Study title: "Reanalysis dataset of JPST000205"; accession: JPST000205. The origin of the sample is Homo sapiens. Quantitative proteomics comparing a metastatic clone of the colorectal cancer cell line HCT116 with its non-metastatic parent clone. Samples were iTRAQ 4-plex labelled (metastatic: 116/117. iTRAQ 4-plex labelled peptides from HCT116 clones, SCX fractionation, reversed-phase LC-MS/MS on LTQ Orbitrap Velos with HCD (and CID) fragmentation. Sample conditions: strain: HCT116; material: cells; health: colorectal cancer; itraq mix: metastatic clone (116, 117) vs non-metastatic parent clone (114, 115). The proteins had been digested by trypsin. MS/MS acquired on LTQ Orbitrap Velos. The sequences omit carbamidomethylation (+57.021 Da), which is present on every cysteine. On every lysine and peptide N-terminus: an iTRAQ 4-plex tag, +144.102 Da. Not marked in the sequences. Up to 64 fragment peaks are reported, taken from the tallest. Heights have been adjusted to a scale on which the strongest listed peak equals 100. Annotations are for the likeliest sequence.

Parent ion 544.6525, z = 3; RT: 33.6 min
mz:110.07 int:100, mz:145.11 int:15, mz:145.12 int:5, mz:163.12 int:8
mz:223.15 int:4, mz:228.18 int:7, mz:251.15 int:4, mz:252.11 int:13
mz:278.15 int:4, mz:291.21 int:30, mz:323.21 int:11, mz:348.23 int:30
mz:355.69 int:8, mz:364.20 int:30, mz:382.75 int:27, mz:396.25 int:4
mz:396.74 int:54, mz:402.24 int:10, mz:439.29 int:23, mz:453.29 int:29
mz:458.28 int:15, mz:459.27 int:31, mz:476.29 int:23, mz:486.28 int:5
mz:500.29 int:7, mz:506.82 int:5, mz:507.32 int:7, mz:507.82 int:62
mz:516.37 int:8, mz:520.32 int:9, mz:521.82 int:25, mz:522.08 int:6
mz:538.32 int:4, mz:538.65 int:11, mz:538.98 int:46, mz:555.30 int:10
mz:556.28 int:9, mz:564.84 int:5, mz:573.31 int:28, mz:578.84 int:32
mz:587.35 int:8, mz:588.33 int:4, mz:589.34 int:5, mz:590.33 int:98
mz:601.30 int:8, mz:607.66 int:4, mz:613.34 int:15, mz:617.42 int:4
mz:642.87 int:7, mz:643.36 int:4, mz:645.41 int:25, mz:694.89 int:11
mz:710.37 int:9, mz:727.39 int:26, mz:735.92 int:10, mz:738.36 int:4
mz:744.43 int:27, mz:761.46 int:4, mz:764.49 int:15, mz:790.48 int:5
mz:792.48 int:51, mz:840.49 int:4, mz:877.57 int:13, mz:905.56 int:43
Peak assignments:
110.07	H immonium
145.11	cleaved tag
223.15	internal LH-CO
251.15	internal LH
252.11	internal HN
291.21	y1
323.21	b3++
348.23	y2
355.69	y5-NH3++
364.20	y5++
396.74	b4++
402.24	internal KE
453.29	b5++
458.28	y3-H2O
459.27	y3-NH3
476.29	y3
516.37	b2
521.82	b6++
538.65	precursor-H2O+++
538.98	precursor-NH3+++
573.31	y4-NH3
578.84	b7++
590.33	y4
617.42	a3
642.87	b8++
645.41	b3
694.89	y9++
710.37	y5-NH3
727.39	y5
764.49	a4
792.48	b4
877.57	a5
905.56	b5
Top candidate: VKEFLHNQGK
Confidence: high
Mods: only the fixed ones | Monoisotopic mass: 1630.9520 Da | Precursor mass error: -10.0 ppm | Bonds covered: 9 of 9 | Protein: Aminopeptidase B (RNPEP, Q9H4A4) | Location: 591-600 | Neutral mass: 1630.936 Da | Order taken from the database: none